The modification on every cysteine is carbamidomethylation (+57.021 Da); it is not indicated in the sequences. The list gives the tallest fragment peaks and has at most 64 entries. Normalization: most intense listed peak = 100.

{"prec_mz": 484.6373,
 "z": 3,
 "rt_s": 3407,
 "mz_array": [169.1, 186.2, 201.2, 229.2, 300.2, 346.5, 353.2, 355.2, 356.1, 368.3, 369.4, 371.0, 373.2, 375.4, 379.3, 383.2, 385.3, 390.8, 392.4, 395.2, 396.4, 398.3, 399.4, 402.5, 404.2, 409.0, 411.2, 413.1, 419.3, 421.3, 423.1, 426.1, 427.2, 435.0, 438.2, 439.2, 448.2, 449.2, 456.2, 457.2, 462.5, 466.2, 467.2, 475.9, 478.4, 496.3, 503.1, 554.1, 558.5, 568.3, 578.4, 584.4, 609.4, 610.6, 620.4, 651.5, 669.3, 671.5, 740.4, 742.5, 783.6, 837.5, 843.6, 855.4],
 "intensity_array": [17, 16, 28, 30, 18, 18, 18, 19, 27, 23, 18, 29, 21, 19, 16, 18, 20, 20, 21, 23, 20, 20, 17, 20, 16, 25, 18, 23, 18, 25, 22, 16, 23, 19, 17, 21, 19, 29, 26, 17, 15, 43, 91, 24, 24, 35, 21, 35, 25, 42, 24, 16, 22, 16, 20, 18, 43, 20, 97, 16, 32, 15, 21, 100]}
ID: HGTTVLTALGKILK (very likely, 95%)
Modified residues: none | Chemical formula: C66H118N18O18 | Calculated monoisotopic mass: 1450.8871 Da | Error: +2.0 ppm | Explained intensity: 15% | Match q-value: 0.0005 | Precursor neutral mass: 1450.890 Da | Residues whose order the peaks leave open: H1-V5, G10-K11, I12-K14
Marked peaks: {"b10-H2O++": 467.2, "b5": 496.3, "y5": 558.5, "b6": 609.4, "y3": 373.2, "y8": 843.6, "y6": 671.5, "y7": 742.5}

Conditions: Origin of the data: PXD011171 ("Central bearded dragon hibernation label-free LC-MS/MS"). The sample analysed here came from Pogona vitticeps. The proteins underwent trypsin digestion. Measurements were performed with Orbitrap Fusion Lumos as the instrument. MS2 resolution: low (0.5 m/z tolerance).